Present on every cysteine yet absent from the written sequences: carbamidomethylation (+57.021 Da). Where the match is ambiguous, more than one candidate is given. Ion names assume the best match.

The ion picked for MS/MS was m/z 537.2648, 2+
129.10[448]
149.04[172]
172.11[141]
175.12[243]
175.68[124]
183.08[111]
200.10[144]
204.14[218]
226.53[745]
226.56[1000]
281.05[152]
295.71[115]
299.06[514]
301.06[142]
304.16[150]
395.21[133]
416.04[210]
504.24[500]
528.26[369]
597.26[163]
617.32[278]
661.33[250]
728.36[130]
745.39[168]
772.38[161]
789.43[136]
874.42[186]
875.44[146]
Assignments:
  175.12 y_1+ +R
  304.16 y_2+ +E
  504.24 y_4+ +AE
  617.32 y_5+ +L
  745.39 y_6+ +Q
  874.42 y_7+ +E
  200.10 b_2+ +QA
  728.36 y_6-NH3+
  183.08 b_2-NH3+
  172.11 a_2+
  528.26 prec-H2O++
Match: QAEQLAEER
Est. probability: 99%
Modifications: none; Formula: C43H72N14O18; Calculated monoisotopic mass: 1072.5149 Da; Mass error: +0.1 ppm; Intensity explained: 33%; Neutral mass: 1072.515 Da

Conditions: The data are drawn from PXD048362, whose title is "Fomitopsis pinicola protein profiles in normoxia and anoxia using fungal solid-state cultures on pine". Sample: Fomitopsis pinicola. Enzymatic digestion was performed using trypsin. Note that the instrument was Orbitrap Exploris 480.